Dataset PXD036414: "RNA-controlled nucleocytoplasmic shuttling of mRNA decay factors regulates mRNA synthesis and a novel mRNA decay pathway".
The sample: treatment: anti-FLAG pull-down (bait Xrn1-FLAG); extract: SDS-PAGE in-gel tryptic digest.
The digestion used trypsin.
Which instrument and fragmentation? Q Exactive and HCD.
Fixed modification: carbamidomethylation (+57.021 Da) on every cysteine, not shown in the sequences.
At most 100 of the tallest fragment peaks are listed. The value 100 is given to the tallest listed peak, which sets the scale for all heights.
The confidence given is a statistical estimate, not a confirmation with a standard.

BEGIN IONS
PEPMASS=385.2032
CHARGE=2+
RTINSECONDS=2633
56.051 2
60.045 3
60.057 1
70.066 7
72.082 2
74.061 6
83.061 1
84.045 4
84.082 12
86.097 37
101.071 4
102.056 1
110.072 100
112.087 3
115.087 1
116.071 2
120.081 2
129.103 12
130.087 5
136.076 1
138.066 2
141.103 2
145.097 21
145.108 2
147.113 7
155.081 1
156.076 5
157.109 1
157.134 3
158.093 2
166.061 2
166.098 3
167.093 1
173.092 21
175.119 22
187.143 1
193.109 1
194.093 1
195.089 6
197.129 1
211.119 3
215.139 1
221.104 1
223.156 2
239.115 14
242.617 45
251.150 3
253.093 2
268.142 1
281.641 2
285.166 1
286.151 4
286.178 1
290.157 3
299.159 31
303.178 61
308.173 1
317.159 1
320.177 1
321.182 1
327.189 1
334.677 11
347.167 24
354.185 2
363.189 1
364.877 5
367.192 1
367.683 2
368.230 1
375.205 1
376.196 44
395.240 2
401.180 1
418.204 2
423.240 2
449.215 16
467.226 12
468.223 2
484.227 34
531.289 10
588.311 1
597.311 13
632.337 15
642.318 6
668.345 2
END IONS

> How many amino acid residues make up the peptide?
The peptide is 7 residues long.

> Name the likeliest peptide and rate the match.
TAIHGDR
Confidence: 0.95
Runners-up: none close

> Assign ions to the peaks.
m/z 74.061: a1
m/z 86.097: imm. L/I
m/z 110.072: imm. H
m/z 112.087: imm. R-NH3
m/z 145.097: a2
m/z 155.081: b2-H2O
m/z 157.109: y1-H2O
m/z 158.093: y1-NH3
m/z 167.093: int. HG-CO
m/z 173.092: b2
m/z 175.119: y1
m/z 195.089: int. HG
m/z 223.156: int. IH-CO
m/z 242.617: y4++
m/z 251.150: int. IH
m/z 286.178: b3
m/z 290.157: y5-H2O++
m/z 299.159: y5++
m/z 308.173: int. IHG
m/z 334.677: y6++
m/z 347.167: y3
m/z 376.196: precursor-H2O++
m/z 395.240: a4
m/z 423.240: b4
m/z 484.227: y4
m/z 597.311: y5
m/z 668.345: y6

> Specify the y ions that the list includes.
y1, y3, y4, y5 and y6.

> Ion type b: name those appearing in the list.
b2, b3 and b4.